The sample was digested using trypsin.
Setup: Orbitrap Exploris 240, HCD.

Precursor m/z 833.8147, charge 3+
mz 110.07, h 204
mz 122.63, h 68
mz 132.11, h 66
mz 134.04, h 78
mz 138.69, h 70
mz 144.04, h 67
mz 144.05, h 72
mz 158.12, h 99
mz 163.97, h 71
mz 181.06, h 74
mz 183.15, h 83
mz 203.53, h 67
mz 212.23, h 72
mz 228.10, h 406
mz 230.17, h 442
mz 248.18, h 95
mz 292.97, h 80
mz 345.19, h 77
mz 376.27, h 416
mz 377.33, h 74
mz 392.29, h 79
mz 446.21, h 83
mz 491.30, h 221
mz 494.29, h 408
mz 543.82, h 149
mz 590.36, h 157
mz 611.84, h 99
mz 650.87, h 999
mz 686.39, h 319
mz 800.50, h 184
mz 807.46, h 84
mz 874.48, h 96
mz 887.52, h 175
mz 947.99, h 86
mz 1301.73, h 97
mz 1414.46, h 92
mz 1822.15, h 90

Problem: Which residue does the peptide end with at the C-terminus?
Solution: The residue is lysine (K).

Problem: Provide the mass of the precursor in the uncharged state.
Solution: 2498.422 Da, calculated as (m/z − 1.00728) × 3.

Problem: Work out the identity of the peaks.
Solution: 230.17 (whole tag); 345.19 (b1); 376.27 (y1); 491.30 (y2); 494.29 (b5^2); 543.82 (b6^2); 590.36 (y3); 650.87 (b8^2); 686.39 (b9^2); 800.50 (y5); 887.52 (y6)

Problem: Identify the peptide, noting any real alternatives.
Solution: [+229.1629]-DGLK[+229.1629]DVVDALQSPLVDK[+229.1629]
Certainty: almost certain